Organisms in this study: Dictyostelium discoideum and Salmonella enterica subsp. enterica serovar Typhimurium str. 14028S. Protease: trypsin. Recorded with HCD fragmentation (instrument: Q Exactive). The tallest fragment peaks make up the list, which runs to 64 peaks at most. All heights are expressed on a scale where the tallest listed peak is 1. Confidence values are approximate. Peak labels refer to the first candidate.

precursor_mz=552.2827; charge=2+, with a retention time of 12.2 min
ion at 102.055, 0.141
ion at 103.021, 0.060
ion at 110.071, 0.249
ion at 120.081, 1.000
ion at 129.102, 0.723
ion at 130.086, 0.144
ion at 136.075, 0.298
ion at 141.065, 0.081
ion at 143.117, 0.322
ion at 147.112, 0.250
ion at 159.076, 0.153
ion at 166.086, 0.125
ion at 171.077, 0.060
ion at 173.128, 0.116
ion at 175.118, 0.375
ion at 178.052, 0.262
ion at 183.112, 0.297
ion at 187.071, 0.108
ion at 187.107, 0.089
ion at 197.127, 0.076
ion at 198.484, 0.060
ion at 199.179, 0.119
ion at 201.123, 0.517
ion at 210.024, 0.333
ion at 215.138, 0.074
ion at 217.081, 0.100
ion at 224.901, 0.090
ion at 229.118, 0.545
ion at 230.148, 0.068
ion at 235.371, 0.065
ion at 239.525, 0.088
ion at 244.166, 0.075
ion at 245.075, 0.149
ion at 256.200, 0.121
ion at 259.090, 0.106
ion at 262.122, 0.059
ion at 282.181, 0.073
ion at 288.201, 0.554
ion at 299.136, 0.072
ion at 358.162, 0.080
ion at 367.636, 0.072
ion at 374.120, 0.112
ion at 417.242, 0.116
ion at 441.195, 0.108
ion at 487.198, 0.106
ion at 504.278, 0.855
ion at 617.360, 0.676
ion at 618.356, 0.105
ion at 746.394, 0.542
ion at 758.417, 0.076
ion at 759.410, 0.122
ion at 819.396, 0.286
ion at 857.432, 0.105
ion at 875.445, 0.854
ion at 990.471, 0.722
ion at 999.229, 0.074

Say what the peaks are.
504.278 = y4, 875.445 = y7, 990.471 = y8, 617.360 = y5, 288.201 = y2, 229.118 = b2, 746.394 = y6, 201.123 = a2, 175.118 = y1, 245.075 = int(N(deam)E), 102.055 = imm(E), 417.242 = y3, 374.120 = int(N(deam)EE), 259.090 = int(EE), 487.198 = b4, 857.432 = y7-H2O, 217.081 = int(SE), 358.162 = b3

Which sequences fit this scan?
LN(deam)EELSELR (firm)

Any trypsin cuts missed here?
None were missed.

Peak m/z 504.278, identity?
Ion: y4. m/z: 504.278. Corresponds to the last 4 residues (SELR), charge 1+.

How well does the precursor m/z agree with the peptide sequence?
Theory gives m/z 552.2826; the error is then +0.2 ppm.

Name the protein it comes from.
Myosin-2 heavy chain (mhcA, P08799, Dictyostelium discoideum), residues 1456 to 1464.